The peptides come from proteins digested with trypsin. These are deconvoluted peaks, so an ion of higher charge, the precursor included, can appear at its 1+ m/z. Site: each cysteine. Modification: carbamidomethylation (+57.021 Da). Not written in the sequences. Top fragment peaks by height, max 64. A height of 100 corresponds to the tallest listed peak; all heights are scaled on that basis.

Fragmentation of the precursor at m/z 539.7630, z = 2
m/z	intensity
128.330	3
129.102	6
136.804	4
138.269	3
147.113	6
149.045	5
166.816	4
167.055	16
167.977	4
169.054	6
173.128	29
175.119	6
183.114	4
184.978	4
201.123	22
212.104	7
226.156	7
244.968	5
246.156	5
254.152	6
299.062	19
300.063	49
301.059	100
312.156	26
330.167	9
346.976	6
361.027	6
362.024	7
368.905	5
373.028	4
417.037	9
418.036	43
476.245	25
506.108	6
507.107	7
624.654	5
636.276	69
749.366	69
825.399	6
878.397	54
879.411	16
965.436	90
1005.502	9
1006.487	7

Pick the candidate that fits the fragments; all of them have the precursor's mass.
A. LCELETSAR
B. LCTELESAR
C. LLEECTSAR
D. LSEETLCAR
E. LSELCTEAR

LSELCTEAR, labeled E.

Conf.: near certain
Labelled peaks: 173.128 = a2, 175.119 = y1, 183.114 = b2-H2O, 201.123 = b2, 246.156 = y2, 312.156 = b3-H2O, 330.167 = b3, 476.245 = y4, 636.276 = y5, 749.366 = y6, 878.397 = y7, 965.436 = y8